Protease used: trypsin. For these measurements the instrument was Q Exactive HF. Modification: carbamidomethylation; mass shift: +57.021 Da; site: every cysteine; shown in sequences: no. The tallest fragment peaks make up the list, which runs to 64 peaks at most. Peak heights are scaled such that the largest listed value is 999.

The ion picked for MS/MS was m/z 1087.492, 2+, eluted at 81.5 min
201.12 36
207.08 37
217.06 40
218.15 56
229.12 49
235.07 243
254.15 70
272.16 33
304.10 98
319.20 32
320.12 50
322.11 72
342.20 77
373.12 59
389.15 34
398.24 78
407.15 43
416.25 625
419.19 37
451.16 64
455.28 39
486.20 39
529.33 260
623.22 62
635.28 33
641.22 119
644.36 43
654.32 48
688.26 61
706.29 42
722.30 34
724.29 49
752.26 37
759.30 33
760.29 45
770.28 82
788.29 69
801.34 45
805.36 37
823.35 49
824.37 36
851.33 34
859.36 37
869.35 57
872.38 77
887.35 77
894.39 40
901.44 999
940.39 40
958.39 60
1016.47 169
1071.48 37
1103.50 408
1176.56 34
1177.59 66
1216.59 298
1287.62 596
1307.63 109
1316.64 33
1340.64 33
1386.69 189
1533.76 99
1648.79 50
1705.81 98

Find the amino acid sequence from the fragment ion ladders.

Given a precursor m/z of 1087.492 and a charge of 2+, the neutral mass equals 2172.969 Da.

y fragments, read from the C-terminus, starting with one water and one proton (19.018):
y2 218.15: +199.13 = possibly A + K (order not shown)
y3 319.20: +101.05 = T
y4 416.25: +97.05 = P
y5 529.33: +113.08 = L/I
y6 644.36: +115.03 = D
y8 901.44: +257.08 = possibly C(+57.02) + P (order not shown)
y9 1016.47: +115.03 = D
y10 1103.50: +87.03 = S
y11 1216.59: +113.09 = L/I
y12 1287.62: +71.03 = A
y13 1386.69: +99.07 = V
y14 1533.76: +147.07 = F
y15 1648.79: +115.03 = D
y16 1705.81: +57.02 = G
What is left from the last y ion to MH+: 468.17 = residues not identified by this step

Start at 1.007 (a proton) and follow the b series from the N-terminus:
b2 235.07: +234.06 = possibly M(+15.99) + S (order not shown)
b3 322.11: +87.04 = S
b? 641.22: +319.11 = residues not identified by this step
b? 788.29: +147.07 = F
b? 887.35: +99.06 = V
b? 958.39: +71.04 = A
b? 1071.48: +113.09 = L/I

Across the two ladders, b 322.11 to the complement of y 1705.81: 147.06 = F

That gives [234.06 Da]SFGDFVALSD[257.08 Da]DLPT[199.13 Da]; these steps do not settle the rest. Mass does not tell L from I, so L stands for either.

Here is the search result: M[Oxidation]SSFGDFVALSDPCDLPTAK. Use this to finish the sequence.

- M[Oxidation]S: calculated 234.067, observed 234.06
- PC[Carbamidomethyl]: calculated 257.083, observed 257.08
- AK: calculated 199.132, observed 199.13
Total: 2172.971 Da calculated, 2172.969 Da from the precursor.

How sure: 0.99
Interpreted peaks:
y2-NH3: 201.12
a2: 207.08
b2-H2O: 217.06
y2: 218.15
int(DL): 229.12
b2: 235.07
int(ALS-H2O): 254.15
int(ALS): 272.16
b3-H2O: 304.10
y3: 319.20
int(FGD): 320.12
b3: 322.11
int(DPC): 373.12
int(CDL): 389.15
y4-H2O: 398.24
int(SFGD): 407.15
y4: 416.25
int(GDFV): 419.19
b4-H2O: 451.16
int(PCDL): 486.20
y5: 529.33
b6-H2O: 623.22
b6: 641.22
y6: 644.36
b7-CH4SO: 724.29
a7: 760.29
b7-H2O: 770.28
b7: 788.29
a8: 859.36
b8-H2O: 869.35
b8: 887.35
b9-CH4SO: 894.39
y8: 901.44
b9-H2O: 940.39
b9: 958.39
y9: 1016.47
b10: 1071.48
y10: 1103.50
y11: 1216.59
y12: 1287.62
y13: 1386.69
y14: 1533.76
y15: 1648.79
y16: 1705.81